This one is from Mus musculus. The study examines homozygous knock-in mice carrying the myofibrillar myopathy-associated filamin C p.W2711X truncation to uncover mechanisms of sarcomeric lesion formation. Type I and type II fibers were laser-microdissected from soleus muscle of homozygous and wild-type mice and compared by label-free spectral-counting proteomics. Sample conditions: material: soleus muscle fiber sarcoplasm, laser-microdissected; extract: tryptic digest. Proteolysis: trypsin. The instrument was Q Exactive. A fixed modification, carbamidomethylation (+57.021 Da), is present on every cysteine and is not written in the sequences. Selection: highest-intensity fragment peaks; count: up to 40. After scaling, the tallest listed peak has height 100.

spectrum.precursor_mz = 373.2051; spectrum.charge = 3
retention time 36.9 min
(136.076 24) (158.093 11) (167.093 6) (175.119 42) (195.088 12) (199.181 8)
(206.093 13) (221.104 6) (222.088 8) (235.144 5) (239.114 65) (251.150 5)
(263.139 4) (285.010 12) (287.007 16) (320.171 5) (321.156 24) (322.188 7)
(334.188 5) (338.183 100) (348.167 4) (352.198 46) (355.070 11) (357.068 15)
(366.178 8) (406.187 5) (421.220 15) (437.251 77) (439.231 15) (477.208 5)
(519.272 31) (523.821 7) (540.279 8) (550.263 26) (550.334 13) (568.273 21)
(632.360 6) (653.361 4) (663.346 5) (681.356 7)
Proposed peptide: THLSELVYR, 0.99
Modifications: none
Calculated mass: 1116.5928 Da
Share of listed intensity explained: 75%
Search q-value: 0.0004
Protein: Nebulin (Neb, A0A571BF58)
Position in protein: 5878-5886
Explained peaks:
- immonium Y, 136.076
- y1-NH3, 158.093
- y1, 175.119
- b2-H2O, 221.104
- VY-CO internal, 235.144
- b2, 239.114
- HL internal, 251.150
- VY internal, 263.139
- y2-H2O, 320.171
- y2-NH3, 321.156
- b3-H2O, 334.188
- y2, 338.183
- b3, 352.198
- b4-H2O, 421.220
- y3, 437.251
- b4, 439.231
- a5, 540.279
- b5-H2O, 550.263
- y4, 550.334
- b5, 568.273
- a6, 653.361
- b6-H2O, 663.346
- b6, 681.356